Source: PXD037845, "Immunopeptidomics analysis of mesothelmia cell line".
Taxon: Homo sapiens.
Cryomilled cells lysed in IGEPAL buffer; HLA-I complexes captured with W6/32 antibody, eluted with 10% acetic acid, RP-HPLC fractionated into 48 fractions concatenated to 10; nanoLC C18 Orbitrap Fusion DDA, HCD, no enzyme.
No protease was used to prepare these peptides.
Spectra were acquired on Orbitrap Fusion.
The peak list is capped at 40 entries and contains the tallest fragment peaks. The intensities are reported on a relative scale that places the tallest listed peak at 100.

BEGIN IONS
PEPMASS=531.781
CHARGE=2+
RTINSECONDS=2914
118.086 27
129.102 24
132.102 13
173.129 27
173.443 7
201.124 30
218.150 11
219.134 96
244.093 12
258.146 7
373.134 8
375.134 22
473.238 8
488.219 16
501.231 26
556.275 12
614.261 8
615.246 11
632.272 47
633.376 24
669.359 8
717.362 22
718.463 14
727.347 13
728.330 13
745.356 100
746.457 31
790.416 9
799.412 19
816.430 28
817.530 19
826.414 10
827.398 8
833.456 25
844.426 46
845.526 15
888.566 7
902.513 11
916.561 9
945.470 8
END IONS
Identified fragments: 118.086 [y(1)+], 201.124 [y(2)-H2O+], 219.134 [y(2)+], 244.093 [int EN], 258.146 [b(2)+], 373.134 [int ENE], 375.134 [int NEM], 473.238 [b(8)++], 488.219 [int NEML], 501.231 [b(4)+], 614.261 [b(5)-H2O+], 615.246 [b(5)-NH3+], 632.272 [b(5)+], 717.362 [a(6)+], 727.347 [b(6)-H2O+], 728.330 [b(6)-NH3+], 745.356 [b(6)+], 816.430 [a(7)+], 826.414 [b(7)-H2O+], 827.398 [b(7)-NH3+], 844.426 [b(7)+], 945.470 [b(8)+]
Peptide matches:
1. KENEMLVTV - 99%
Modified residues: none | Formula: C45H79N11O16S | Monoisotopic mass: 1061.5427 Da | Intensity explained: 66% | From protein: Ubiquitin carboxyl-terminal hydrolase 7 (USP7, Q93009) | Protein positions: 984-992 | Measured neutral mass: 1061.547 Da